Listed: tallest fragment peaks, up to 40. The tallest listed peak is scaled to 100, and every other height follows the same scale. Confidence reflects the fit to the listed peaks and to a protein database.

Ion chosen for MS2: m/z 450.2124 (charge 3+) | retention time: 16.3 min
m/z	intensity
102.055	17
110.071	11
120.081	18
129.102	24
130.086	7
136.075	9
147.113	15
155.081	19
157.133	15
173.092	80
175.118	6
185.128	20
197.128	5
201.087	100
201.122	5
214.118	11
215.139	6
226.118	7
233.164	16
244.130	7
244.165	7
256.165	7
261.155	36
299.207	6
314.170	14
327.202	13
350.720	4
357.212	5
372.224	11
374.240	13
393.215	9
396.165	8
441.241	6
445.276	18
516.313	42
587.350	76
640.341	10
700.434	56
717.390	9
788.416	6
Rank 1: HTYSVIDC[Carbamidomethyl]EPK
Confidence: 60%
Not ruled out: none in contention
Fragment ions: 102.055 -> immonium E, 110.071 -> immonium H, 129.102 -> y1-H2O, 130.086 -> y1-NH3, 136.075 -> immonium Y, 147.113 -> y1, 244.165 -> y2
Likely interfering peptide: AEIAAALNK (2+), giving 201.087 -> b2, 261.155 -> y2, 314.170 -> b3, 374.240 -> y3, 445.276 -> y4, 516.313 -> y5, 587.350 -> y6, 700.434 -> y7

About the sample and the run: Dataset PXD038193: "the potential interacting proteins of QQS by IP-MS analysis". Sampled organism(s): Arabidopsis thaliana. The sample: material: anthers; time: flower stage 12-15; genotype: wild type; extract: anti-FLAG immunoprecipitation. The peptides come from proteins digested with trypsin. Fragmentation was carried out by HCD, with LTQ as the instrument.